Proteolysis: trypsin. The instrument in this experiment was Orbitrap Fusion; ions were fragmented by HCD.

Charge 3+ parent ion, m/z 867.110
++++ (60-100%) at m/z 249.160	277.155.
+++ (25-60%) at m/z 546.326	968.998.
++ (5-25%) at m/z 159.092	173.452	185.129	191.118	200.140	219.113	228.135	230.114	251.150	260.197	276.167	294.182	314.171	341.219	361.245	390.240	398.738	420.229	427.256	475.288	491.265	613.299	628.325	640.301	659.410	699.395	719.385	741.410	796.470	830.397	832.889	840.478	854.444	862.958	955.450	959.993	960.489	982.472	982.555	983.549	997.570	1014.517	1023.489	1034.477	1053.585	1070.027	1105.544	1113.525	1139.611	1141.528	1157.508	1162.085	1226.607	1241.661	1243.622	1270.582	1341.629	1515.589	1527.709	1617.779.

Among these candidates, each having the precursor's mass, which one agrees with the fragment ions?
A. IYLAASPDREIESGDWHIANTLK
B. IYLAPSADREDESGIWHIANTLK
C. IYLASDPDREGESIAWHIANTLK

(C)
Match counts for b and y ions: 15 for A, 15 for B and 18 for C.

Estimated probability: 99%
Explained peaks: 260.20: y2 | 361.25: y3 | 475.29: y4 | 546.33: y5 | 659.41: y6 | 796.47: y7 | 398.74: y7^2 | 982.56: y8 | 1053.59: y9 | 862.96: y15^2 | 969.00: y17^2 | 1070.03: y19^2 | 1105.54: y20^2 | 1162.09: y21^2 | 1243.62: y22^2 | 277.16: b2 | 390.24: b3 | 1617.78: b15 | 854.44: y15-NH3^2 | 959.99: y17-H2O^2 | 960.49: y17-NH3^2 | 249.16: a2 | 185.13: LA internal | 251.15: HI internal | 159.09: imm W